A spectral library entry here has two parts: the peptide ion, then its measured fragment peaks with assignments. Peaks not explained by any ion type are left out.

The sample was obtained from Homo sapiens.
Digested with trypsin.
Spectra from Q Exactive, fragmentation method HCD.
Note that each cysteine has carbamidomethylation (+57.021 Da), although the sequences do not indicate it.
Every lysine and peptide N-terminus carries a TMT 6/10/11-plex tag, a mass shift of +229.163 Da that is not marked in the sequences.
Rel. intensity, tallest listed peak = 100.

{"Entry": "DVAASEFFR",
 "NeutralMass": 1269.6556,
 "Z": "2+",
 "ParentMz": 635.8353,
 "mz": [102.055, 112.087, 120.081, 158.092, 175.119, 230.170, 305.160, 345.197, 416.270, 444.265, 452.228, 469.255, 515.302, 586.339, 655.357, 673.371, 774.418, 784.402, 802.413, 827.402, 926.469, 949.483],
 "I": [13, 10, 100, 14, 40, 58, 12, 27, 7, 10, 4, 11, 16, 15, 5, 13, 4, 5, 21, 6, 16, 6],
 "assignment": ["E immonium", "R-NH3 immonium", "F immonium", "y1-NH3", "y1", "tag ion", "y2-NH3", "b1", "a2", "b2", "y3-NH3", "y3", "b3", "b4", "b5-H2O", "b5", "a6", "b6-H2O", "b6", "y7", "y8", "b7"]}
Probability correct: 99%

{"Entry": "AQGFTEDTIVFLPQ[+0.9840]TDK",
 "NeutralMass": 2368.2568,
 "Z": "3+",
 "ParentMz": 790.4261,
 "mz": [102.055, 120.081, 189.087, 199.071, 199.108, 213.087, 217.082, 219.149, 227.066, 227.102, 230.170, 231.097, 245.077, 247.144, 301.207, 328.114, 346.124, 376.275, 400.721, 409.726, 429.265, 486.287, 491.302, 592.350, 605.359, 633.355, 703.381, 716.391, 721.392, 734.402, 800.434, 818.445, 863.445, 931.530, 978.472, 1061.509, 1078.607, 1079.517, 1192.604, 1291.670],
 "I": [17, 62, 4, 13, 19, 7, 11, 10, 6, 19, 65, 9, 7, 7, 9, 14, 14, 91, 9, 15, 11, 10, 18, 44, 5, 36, 6, 6, 14, 27, 4, 100, 16, 8, 23, 33, 5, 27, 10, 4],
 "assignment": ["E immonium", "F immonium", "internal-DT-CO", "internal-DT-H2O", "internal-PQ[+0.9840]-CO", "internal-TE-H2O", "internal-DT", "internal-VF-CO", "internal-ED-H2O", "internal-PQ[+0.9840]", "tag ion", "internal-TE", "internal-ED", "internal-VF", "b1", "internal-TED-H2O", "internal-TED", "y1", "y5-H2O++", "y5++", "b2", "b3", "y2", "y3", "a4", "b4", "y4-H2O", "b5-H2O", "y4", "b5", "y5-H2O", "y5", "b6", "y6", "b7", "b8-H2O", "y7", "b8", "b9", "b10"]}
Probability correct: 99%

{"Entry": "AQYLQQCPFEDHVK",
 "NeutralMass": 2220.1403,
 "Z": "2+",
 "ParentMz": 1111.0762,
 "mz": [101.071, 110.072, 120.081, 133.043, 136.076, 209.140, 217.133, 230.170, 237.134, 245.129, 253.093, 257.124, 273.212, 292.129, 301.207, 374.171, 376.276, 401.271, 405.213, 429.266, 475.344, 489.198, 564.334, 592.329, 612.403, 626.256, 677.420, 705.412, 727.430, 805.476, 833.471, 856.474, 961.530, 1093.564, 1100.594, 1121.560, 1260.619, 1609.760],
 "I": [6, 27, 4, 3, 8, 5, 6, 100, 4, 4, 4, 3, 21, 3, 45, 3, 65, 14, 3, 58, 27, 8, 29, 42, 47, 5, 7, 25, 10, 4, 17, 3, 10, 4, 11, 6, 3, 3],
 "assignment": ["Q immonium", "H immonium", "F immonium", "C(cam) immonium", "Y immonium", "internal-HV-CO", "internal-PF-CO", "tag ion", "internal-HV", "internal-PF", "internal-DH", "internal-QQ", "a1", "internal-QY", "b1", "internal-PFE", "y1", "a2", "internal-QYL", "b2", "y2", "internal-PFED", "a3", "b3", "y3", "internal-PFEDH", "a4", "b4", "y4", "a5", "b5", "y5", "b6", "a7", "y7", "b7", "y8", "b11"]}
Probability correct: 99%